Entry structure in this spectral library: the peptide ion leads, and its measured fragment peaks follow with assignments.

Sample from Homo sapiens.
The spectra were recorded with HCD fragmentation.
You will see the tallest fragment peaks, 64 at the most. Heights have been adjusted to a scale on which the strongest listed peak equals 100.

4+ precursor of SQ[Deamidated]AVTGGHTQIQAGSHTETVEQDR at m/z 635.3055
102.056 ... 13 "imm. E"
110.072 ... 41 "imm. H"
116.072 ... 11
126.056 ... 10
129.067 ... 9 "internal AG"
129.103 ... 40
130.087 ... 8
136.063 ... 30
136.077 ... 40
143.119 ... 14
147.114 ... 25
152.058 ... 11
154.051 ... 10
158.082 ... 13
171.078 ... 13
173.130 ... 8
175.120 ... 61 "y1"
185.093 ... 11
189.088 ... 98 "a2"
217.083 ... 100 "b2"
241.131 ... 9
245.115 ... 38
255.099 ... 25
269.126 ... 28
272.089 ... 9
273.109 ... 26
288.121 ... 51 "b3"
302.718 ... 25
302.735 ... 9
367.199 ... 26
418.162 ... 9
464.252 ... 10
547.245 ... 11 "y4"
590.296 ... 51
604.242 ... 10
630.298 ... 8
646.314 ... 10 "y5"
678.656 ... 11
684.329 ... 11 "y19+++"
684.994 ... 26
690.836 ... 9
706.327 ... 9
708.302 ... 8
712.008 ... 9
712.338 ... 32
718.009 ... 77 "y20+++"
734.336 ... 44
747.367 ... 10 "y6"
751.031 ... 13 "y21+++"
751.370 ... 50
768.708 ... 9
769.038 ... 14
774.715 ... 50 "y22+++"
785.879 ... 10 "y14++"
788.878 ... 9
805.382 ... 10
830.397 ... 9
833.402 ... 37
876.416 ... 12 "y7"
900.436 ... 12 "y16++"
977.457 ... 31 "y8"
996.463 ... 8
997.464 ... 26 "y18++"
1076.505 ... 10 "y20++"
ID confidence: 99%